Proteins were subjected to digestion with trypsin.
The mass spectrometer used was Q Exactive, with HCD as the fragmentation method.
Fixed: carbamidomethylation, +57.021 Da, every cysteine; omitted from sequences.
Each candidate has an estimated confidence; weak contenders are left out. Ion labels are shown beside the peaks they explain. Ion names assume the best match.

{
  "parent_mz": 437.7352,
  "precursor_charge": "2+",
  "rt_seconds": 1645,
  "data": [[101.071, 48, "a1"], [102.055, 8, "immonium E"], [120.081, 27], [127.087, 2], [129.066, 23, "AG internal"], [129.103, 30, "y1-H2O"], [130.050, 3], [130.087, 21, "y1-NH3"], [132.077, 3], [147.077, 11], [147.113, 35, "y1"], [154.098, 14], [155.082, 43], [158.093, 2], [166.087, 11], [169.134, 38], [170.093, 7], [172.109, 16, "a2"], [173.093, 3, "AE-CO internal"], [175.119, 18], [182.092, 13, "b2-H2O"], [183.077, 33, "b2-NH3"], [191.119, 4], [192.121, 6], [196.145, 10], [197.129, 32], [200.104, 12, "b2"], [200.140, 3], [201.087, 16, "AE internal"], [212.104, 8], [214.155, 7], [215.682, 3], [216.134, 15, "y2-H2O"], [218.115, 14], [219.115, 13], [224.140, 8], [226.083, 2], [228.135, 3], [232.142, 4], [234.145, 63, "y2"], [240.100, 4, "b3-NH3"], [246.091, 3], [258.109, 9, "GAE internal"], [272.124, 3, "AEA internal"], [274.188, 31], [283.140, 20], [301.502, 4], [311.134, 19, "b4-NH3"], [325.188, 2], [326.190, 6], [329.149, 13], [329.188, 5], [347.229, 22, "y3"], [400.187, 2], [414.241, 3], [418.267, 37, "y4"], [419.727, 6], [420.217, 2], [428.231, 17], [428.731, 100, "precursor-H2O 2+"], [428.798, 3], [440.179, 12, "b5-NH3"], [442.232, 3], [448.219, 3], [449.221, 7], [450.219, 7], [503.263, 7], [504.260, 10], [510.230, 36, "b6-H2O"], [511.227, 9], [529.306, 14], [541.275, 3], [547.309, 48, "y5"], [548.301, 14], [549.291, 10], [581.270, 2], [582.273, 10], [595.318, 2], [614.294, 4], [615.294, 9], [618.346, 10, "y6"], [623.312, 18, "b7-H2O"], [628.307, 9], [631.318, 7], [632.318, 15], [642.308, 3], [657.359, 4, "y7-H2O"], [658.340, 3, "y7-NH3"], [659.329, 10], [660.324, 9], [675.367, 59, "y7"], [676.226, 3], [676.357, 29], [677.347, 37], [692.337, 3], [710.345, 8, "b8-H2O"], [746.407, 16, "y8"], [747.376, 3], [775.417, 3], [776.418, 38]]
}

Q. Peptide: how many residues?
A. The peptide is 9 residues long.

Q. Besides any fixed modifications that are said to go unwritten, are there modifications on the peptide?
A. None to report.

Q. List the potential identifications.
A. QAGAEALSK
Certainty: almost certain, 99%
Could also be: n/a

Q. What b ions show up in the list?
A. b2.